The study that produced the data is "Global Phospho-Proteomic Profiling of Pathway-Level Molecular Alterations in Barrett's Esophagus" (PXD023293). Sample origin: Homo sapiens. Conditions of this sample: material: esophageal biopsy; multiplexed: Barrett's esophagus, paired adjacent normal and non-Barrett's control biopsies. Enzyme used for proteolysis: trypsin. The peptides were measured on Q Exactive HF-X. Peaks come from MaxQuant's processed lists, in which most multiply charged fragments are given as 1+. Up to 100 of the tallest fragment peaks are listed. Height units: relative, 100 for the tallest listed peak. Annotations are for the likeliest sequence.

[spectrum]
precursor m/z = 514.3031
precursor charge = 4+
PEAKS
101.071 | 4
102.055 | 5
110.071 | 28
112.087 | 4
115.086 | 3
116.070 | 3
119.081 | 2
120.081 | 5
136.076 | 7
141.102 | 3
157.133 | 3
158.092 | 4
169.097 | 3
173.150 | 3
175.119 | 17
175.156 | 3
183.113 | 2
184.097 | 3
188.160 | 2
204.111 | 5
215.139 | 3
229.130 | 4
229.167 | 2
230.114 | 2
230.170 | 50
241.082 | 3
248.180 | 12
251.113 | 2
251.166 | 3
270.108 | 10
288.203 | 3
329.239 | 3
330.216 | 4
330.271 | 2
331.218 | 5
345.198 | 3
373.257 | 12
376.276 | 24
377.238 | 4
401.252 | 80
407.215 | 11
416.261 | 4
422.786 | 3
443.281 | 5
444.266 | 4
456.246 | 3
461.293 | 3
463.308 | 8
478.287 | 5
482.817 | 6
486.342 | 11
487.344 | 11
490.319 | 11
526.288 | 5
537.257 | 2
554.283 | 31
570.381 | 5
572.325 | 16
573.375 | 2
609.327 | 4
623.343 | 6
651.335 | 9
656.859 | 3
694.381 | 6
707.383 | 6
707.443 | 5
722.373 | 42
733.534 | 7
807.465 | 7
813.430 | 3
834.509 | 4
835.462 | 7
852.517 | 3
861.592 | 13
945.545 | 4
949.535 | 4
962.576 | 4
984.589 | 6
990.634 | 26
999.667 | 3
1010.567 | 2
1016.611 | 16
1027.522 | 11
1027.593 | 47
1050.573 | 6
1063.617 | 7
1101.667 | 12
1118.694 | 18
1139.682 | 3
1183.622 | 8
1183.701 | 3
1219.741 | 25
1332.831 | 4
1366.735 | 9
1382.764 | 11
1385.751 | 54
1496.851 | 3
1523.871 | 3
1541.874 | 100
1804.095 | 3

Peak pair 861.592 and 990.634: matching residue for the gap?
The distance between the peaks is 129.042, which fits the residue mass of glutamate (E), 129.043.

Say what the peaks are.
230.170 (intact tag), 1027.593 (precursor 2+), 722.373 (b6), 554.283 (b4), 110.071 (Imm-H), 990.634 (y4), 1219.741 (y6), 376.276 (y1), 1118.694 (y5), 861.592 (y3), 1101.667 (y5-NH3), 407.215 (b3), 651.335 (b5), 733.534 (y2), 835.462 (b7), 807.465 (a7), 623.343 (a5), 694.381 (a6), 102.055 (Imm-E), 526.288 (a4), 120.081 (Imm-F), 204.111 (b3 2+), 112.087 (Imm-R-NH3), 101.071 (Imm-Q), 1332.831 (y7), 1804.095 (y11), 422.786 (y3-NH3 2+), 537.257 (b4-NH3), 251.113 (b2)

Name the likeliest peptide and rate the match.
  [Acetyl]-AHRFPALTQEQK[TMT6plex]K[TMT6plex] (prob. 0.99)